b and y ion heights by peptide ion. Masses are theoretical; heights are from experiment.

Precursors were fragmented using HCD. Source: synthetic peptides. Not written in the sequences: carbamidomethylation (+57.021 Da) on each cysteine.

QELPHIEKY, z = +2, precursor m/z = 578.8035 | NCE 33
182.081: 1.000 "y1", 786.414: 0.750 "y6", 258.108: 0.544 "b2", 310.176: 0.536 "y2"
393.711: 0.407 "y6^2", 689.362: 0.292 "y5", 552.303: 0.239 "y4", 439.219: 0.227 "y3"
899.499: 0.217 "y7", 371.193: 0.199 "b3", 345.184: 0.128 "y5^2", 488.267: 0.126 "b8^2"
847.431: 0.081 "b7", 1028.541: 0.061 "y8"

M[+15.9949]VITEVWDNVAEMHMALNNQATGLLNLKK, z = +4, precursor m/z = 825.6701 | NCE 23
360.195: 1.000 "b3", 247.111: 0.888 "b2", 980.828: 0.699 "y26^3", 871.109: 0.610 "y23^3"
904.132: 0.536 "y24^3", 1018.523: 0.467 "y27^3", 1049.051: 0.382 "y19^2", 886.572: 0.353 "y8"
947.146: 0.342 "y25^3", 147.113: 0.292 "y1", 957.609: 0.281 "y9", 1306.160: 0.242 "y23^2"
809.082: 0.231 "y22^3", 1213.120: 0.226 "y22^2", 785.524: 0.203 "y7", 689.354: 0.195 "b6"
461.243: 0.192 "b4", 1013.532: 0.168 "y18^2", 883.491: 0.162 "y16^2", 1098.585: 0.147 "y20^2"
590.285: 0.141 "b5", 657.380: 0.138 "y12^2", 296.196: 0.129 "y8^3", 1155.606: 0.116 "y21^2"
443.790: 0.106 "y8^2", 749.441: 0.103 "y14^2", 814.961: 0.103 "y15^2", 1355.694: 0.100 "y24^2"
770.740: 0.091 "y21^3", 1104.503: 0.081 "b9", 479.308: 0.081 "y9^2", 1051.856: 0.081 "b28^3"
615.419: 0.075 "y5", 388.292: 0.075 "y3", 732.726: 0.075 "y20^3", 1199.711: 0.068 "y11"
728.503: 0.060 "y6"

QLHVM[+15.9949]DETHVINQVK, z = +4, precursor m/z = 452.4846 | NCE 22
522.596: 1.000 "y13^3", 560.291: 0.413 "y14^3", 591.809: 0.223 "y10^2", 242.150: 0.193 "b2"
601.367: 0.142 "y5", 469.775: 0.139 "y8^2", 700.435: 0.067 "y6", 554.275: 0.066 "b14^3"
488.283: 0.060 "y4", 534.296: 0.049 "y9^2", 147.113: 0.043 "y1", 476.910: 0.042 "y12^3"
665.327: 0.041 "y11^2", 350.721: 0.032 "y6^2", 714.861: 0.031 "y12^2", 443.887: 0.014 "y11^3"
717.346: 0.012 "b12^2", 402.857: 0.011 "b10^3", 369.834: 0.010 "b9^3", 301.187: 0.008 "y5^2"

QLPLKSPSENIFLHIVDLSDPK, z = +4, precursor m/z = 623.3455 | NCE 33
244.166: 1.000 "y2", 980.541: 0.125 "b9", 242.150: 0.113 "b2", 750.411: 0.108 "y20^3"
147.113: 0.102 "y1", 773.404: 0.088 "y7", 912.481: 0.074 "y16^2", 886.488: 0.067 "y8"
559.309: 0.063 "y5", 955.997: 0.063 "y17^2", 674.336: 0.059 "y6", 642.353: 0.045 "y11^2"
512.277: 0.044 "y9^2", 1023.547: 0.044 "y9", 966.533: 0.043 "b17^2", 1020.044: 0.038 "y18^2"
680.365: 0.026 "y18^3", 608.656: 0.025 "y16^3", 1136.631: 0.025 "y10", 863.954: 0.024 "y15^2"
820.438: 0.021 "y14^2", 446.225: 0.018 "y4", 339.203: 0.014 "b3"

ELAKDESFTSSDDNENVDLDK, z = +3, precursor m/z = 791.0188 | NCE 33
490.251: 1.000 "y4", 262.140: 0.794 "y2", 703.362: 0.580 "y6", 375.224: 0.480 "y3"
147.113: 0.479 "y1", 589.319: 0.328 "y5", 1061.475: 0.312 "y9", 946.448: 0.308 "y8"
773.368: 0.297 "b7", 1176.501: 0.254 "y10", 832.405: 0.254 "y7", 1263.534: 0.225 "y11"
686.336: 0.199 "b6", 243.134: 0.187 "b2", 920.436: 0.153 "b8", 1350.566: 0.153 "y12"
557.293: 0.094 "b5", 1021.484: 0.079 "b9", 1451.613: 0.072 "y13", 531.241: 0.069 "y9^2"
314.171: 0.052 "b3"

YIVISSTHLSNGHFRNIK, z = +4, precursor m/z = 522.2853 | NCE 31
799.413: 1.000 "y14^2", 603.995: 0.349 "y16^3", 533.278: 0.347 "y14^3", 570.973: 0.289 "y15^3"
277.155: 0.250 "b2", 855.955: 0.218 "y15^2", 661.857: 0.154 "y11^2", 755.897: 0.138 "y13^2"
571.634: 0.132 "b15^3", 712.381: 0.108 "y12^2", 593.328: 0.106 "y10^2", 856.947: 0.089 "b15^2"
504.267: 0.078 "y13^3", 147.113: 0.057 "y1", 536.786: 0.046 "y9^2", 376.223: 0.044 "b3"
451.243: 0.040 "b8^2", 475.257: 0.036 "y12^3", 441.574: 0.032 "y11^3", 1072.565: 0.032 "y9"
641.690: 0.031 "y17^3", 677.409: 0.029 "y5", 647.343: 0.018 "b17^3", 407.738: 0.015 "y6^2"
436.248: 0.012 "y7^2", 339.208: 0.012 "y5^2", 260.197: 0.011 "y2"